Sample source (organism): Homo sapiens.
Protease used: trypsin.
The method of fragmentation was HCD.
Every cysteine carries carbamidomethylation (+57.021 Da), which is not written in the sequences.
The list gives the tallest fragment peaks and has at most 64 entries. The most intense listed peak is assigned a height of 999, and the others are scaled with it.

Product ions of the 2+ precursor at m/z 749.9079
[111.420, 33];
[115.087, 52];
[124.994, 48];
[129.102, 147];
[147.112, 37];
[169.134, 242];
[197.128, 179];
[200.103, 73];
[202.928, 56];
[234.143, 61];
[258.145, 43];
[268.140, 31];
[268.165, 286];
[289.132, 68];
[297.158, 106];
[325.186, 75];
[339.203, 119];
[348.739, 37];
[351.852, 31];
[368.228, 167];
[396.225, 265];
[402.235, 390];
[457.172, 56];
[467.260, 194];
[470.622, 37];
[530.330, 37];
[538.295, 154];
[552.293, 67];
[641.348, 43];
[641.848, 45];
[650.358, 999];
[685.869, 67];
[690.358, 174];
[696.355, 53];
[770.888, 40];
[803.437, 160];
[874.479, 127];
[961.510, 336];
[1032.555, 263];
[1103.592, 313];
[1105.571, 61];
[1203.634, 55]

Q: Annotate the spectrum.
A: {"y1 +K": 147.112, "y2 +S": 234.143, "y4 +PA": 402.235, "y5 +K": 530.330, "y6 +C": 690.358, "y7 +L": 803.437, "y8 +A": 874.479, "y9 +S": 961.510, "y10 +A": 1032.555, "y11 +A": 1103.592, "y11++": 552.293, "y13++ +PV": 650.358, "y14++ +A": 685.869, "b3 +AGA": 200.103, "b4 +P": 297.158, "b5 +V": 396.225, "b6 +A": 467.260, "b7 +A": 538.295, "b9 +SA": 696.355, "y1-H2O": 129.102, "y13-H2O++": 641.348, "y13-NH3++": 641.848, "a5": 368.228, "PV-CO internal": 169.134, "PV internal": 197.128, "APV internal": 268.165, "CK internal": 289.132, "GAPV internal": 325.186, "APVA internal": 339.203}

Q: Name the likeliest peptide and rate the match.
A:
  AGAPVAASALCKPASK, confident

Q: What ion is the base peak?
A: The annotation at m/z 650.358 is y13++, which stands for the last 13 residues (PVAASALCKPASK), charge 2+.

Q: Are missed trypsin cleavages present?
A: The peptide contains none.

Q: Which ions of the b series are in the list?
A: b3, b4, b5, b6, b7 and b9.

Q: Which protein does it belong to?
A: Trinucleotide repeat-containing gene 6C protein (TNRC6C, Q9HCJ0), residues 1065 to 1080.